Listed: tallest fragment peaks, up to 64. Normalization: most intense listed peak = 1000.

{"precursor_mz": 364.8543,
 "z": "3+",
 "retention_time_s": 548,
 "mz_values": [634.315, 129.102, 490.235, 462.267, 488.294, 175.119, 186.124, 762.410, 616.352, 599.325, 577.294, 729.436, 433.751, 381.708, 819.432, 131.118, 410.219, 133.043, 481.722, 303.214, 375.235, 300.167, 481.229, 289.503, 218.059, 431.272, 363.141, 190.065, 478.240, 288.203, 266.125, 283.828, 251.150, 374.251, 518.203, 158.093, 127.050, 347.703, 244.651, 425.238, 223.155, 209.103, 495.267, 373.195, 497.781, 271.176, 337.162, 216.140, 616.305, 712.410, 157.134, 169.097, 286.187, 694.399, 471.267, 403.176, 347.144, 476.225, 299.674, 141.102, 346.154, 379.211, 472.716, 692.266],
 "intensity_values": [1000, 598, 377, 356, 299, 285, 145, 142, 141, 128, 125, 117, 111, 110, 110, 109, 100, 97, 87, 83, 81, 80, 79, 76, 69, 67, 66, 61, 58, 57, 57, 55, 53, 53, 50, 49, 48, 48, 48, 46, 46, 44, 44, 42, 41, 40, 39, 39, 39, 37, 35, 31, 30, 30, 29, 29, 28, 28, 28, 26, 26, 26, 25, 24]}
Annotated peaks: y1+ +R at 175.12, y2+ +I at 288.20, y3+ +S at 375.24, y4+ +S at 462.27, y5+ +D at 577.29, y6+ +G at 634.32, y7+ +K at 762.41, y7++ at 381.71, y8+ +G at 819.43, y8++ at 410.22, y9++ +C[+57.0215] at 490.24, b8++ at 403.18, y1-NH3+ at 158.09, y2-NH3+ at 271.18, y6-H2O+ at 616.31, y7-NH3++ at 373.20, y9-H2O++ at 481.23, y9-NH3++ at 481.72, int GK at 186.12, int C[+57.0215]G-CO at 190.07, int C[+57.0215]G at 218.06, int C[+57.0215]GK at 346.15, imm(C(cam)) at 133.04
Top candidate: LC[+57.0215]GKGDSSIR
Certainty: almost certain
Backbone bonds with an ion: 9 of 9 | Order not shown by the fragments: none

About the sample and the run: The specimen is from Homo sapiens. The sample: clinical group: histologically normal; time: adult; material: natural killer cells; extract: basic reversed-phase peptide fractionation; method: basic reversed-phase fractionation, LTQ Orbitrap Elite; fraction: 16. Fragmentation by HCD.